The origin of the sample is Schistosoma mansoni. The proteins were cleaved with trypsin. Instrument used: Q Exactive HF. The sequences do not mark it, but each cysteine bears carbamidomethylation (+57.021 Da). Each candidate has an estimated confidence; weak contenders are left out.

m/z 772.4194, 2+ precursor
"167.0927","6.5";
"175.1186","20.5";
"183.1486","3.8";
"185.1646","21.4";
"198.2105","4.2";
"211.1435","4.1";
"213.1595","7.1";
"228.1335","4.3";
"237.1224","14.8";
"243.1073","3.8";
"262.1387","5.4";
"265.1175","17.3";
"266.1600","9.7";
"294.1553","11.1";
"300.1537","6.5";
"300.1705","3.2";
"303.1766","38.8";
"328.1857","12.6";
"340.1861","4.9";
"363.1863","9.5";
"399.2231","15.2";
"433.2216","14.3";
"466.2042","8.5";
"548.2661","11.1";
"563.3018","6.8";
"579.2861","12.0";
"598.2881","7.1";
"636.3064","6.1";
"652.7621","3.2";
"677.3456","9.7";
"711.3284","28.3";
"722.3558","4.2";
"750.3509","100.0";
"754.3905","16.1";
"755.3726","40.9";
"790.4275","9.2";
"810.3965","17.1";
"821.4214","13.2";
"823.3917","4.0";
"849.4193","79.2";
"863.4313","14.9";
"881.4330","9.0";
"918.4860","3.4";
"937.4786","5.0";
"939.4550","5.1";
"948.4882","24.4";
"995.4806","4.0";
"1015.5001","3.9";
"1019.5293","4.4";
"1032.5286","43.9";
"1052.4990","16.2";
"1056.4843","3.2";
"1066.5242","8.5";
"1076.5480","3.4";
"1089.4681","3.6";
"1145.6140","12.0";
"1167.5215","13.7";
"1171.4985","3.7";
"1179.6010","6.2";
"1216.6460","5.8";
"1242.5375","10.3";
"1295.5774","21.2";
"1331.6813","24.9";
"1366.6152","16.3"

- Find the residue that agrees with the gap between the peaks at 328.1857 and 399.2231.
  It works out to 71.0374, which fits alanine (A) (residue mass 71.0371).

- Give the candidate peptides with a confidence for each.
  IVDAINQLNSSLEK
Chance of being right: 98%

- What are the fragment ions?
  a2 185.1646; b2 213.1595; b3 328.1857; b4 399.2231; y5 563.3018; y6 677.3456; y7 790.4275; y8 918.4860; y9-NH3 1015.5001; y9 1032.5286; y10 1145.6140; y11 1216.6460; y12 1331.6813

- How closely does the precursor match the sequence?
  The computed m/z is 772.4199; the error is therefore -0.7 ppm.

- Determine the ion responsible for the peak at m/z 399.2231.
  The peak at m/z 399.2231 belongs to b4, i.e. the first 4 residues (IVDA), charge 1+.

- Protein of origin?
  Putative talin (G4V654), residues 2685 to 2698; the same sequence is also encoded elsewhere (other genes: 3).